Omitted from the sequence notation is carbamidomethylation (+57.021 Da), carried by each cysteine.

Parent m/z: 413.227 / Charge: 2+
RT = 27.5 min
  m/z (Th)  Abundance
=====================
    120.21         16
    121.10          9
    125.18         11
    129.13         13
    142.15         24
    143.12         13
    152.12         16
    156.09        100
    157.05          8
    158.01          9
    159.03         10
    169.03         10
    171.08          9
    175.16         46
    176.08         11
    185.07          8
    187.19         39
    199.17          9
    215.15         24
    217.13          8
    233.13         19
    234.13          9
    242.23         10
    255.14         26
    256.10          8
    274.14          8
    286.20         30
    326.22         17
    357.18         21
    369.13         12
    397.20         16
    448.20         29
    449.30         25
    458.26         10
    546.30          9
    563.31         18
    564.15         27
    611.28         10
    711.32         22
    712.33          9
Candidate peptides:
  LTDVAAVH (near certain)
Formula: C36H60N10O12 | Theoretical neutral mass: 824.4392 Da | Share of listed intensity explained: 34% | Cleavages seen: 6 of 7 | Protein: Ribonuclease VapC (vapC, A0QRY6) | Protein's organism: Mycolicibacterium smegmatis | Observed mass: 824.439 Da | Residues the ladder does not order: D3-V4
Explained peaks: y1 at 156.09, a2 at 187.19, y4++ at 199.17, b2 at 215.15, y2 at 255.14, y3 at 326.22, y4 at 397.20, y6 at 611.28, y7 at 712.33

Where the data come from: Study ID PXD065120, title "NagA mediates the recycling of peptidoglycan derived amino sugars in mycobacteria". organism=Mycolicibacterium smegmatis. Conditions of this sample: material: whole cells; medium: Middlebrook 7H9; time: mid-exponential phase (OD600 0.8); genotype: nagA deletion mutant. Peptides were produced with trypsin as the protease. Acquisition was done on Orbitrap Fusion. Fragments were measured at unit resolution, so match them within 0.5 m/z.